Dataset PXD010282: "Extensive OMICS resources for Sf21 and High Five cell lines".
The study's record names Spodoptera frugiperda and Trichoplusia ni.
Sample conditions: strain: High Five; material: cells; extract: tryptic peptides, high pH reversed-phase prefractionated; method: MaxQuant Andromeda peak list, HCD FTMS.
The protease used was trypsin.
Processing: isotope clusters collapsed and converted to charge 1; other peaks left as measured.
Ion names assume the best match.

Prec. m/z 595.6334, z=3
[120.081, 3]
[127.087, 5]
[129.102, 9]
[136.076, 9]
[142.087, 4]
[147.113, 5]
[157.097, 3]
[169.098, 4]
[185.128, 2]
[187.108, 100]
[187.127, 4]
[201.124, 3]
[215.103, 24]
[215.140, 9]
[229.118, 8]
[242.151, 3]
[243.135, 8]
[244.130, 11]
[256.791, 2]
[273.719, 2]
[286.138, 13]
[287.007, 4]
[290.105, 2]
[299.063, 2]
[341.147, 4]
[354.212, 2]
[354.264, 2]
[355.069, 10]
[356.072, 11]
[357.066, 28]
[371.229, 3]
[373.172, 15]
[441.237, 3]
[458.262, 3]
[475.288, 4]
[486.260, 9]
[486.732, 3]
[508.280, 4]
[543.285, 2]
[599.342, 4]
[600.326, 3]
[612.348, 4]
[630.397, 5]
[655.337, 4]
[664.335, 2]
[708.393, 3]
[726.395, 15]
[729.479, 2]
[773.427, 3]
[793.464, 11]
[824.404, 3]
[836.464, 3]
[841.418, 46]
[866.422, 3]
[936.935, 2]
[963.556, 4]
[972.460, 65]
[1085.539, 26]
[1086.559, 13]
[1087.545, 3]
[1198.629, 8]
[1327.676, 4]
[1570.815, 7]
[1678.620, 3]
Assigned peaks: y1-18 (129.10) | y1 (147.11) | int(GV) (157.10) | a2 (187.11) | int(SL) (201.12) | b2 (215.10) | int(EL-28) (215.14) | int(VE) (229.12) | int(EL) (243.14) | int(VSG) (244.13) | int(GVE) (286.14) | b4-18 (341.15) | int(SGVE) (373.17) | y4-17 (458.26) | y4 (475.29) | y8^2 (486.73) | y9^2 (543.29) | y5 (612.35) | y11-18^2 (655.34) | y11^2 (664.34) | y6 (726.40) | y7-17 (824.40) | y7 (841.42) | y8 (972.46) | y9 (1085.54) | y10 (1198.63) | y11 (1327.68) | y14 (1570.82)
Proposed sequence: DVSGVELLMN(+0.98)NHQSLK, 0.95
Mods: deamidation on N10
Chemical formula: C75H125N21O27S
Monoisotopic mass: 1783.8774 Da
Matched intensity: 69%
Bonds covered: 10 of 15
Measured neutral mass: 1783.878 Da